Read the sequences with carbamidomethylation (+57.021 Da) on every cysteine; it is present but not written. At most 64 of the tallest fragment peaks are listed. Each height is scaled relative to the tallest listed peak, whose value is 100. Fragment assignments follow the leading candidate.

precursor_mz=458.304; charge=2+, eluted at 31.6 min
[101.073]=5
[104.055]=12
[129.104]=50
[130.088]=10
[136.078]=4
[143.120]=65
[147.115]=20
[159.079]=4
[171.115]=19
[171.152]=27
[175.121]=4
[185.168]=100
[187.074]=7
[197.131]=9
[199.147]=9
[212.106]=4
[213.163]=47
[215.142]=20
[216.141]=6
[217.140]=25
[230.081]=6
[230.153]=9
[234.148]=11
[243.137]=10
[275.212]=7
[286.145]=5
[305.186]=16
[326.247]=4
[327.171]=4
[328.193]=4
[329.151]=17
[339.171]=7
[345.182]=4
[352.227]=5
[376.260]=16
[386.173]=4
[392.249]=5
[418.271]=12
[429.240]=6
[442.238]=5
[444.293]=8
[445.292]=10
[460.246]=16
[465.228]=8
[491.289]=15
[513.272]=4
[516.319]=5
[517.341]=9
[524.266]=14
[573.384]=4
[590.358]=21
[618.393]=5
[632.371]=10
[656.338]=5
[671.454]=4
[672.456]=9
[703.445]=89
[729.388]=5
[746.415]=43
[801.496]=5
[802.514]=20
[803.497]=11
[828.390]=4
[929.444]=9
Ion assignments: 147.115 is y1 +K, 275.212 is y2 +K, 376.260 is y3 +T, 491.289 is y4 +D, 590.358 is y5 +V, 703.445 is y6 +L, 352.227 is y6^2, 802.514 is y7 +V, 213.163 is b2 +IV, 326.247 is b3 +L, 129.104 is y1-H2O, 130.088 is y1-NH3, 185.168 is a2, 327.171 is DTK-H2O internal, 328.193 is LVD internal, 345.182 is DTK internal, 429.240 is LVDT internal
Best hit: IVLVDTKK
Est. probability: 99%
PTMs: none; Chemical formula: C42H78N10O12; Calculated mass: 914.5801 Da; Intensity explained: 45%; Bond coverage: 7 of 7; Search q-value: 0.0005; Species: Carnobacterium divergens; Observed mass: 914.593 Da; Order taken from the database: none
Probably co-isolated: AVNDVIASK (2+), giving 171.115 is b2, 234.148 is y2, 305.186 is y3, 418.271 is y4, 517.341 is y5, 632.371 is y6, 746.415 is y7

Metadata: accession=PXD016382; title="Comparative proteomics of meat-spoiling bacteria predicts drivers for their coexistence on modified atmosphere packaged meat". Conditions of this sample: material: bacterial cells; medium: meat simulation medium; time: exponential growth phase. Peptides were produced with trypsin as the protease. Acquisition details: instrument Q Exactive HF-X, fragmentation HCD.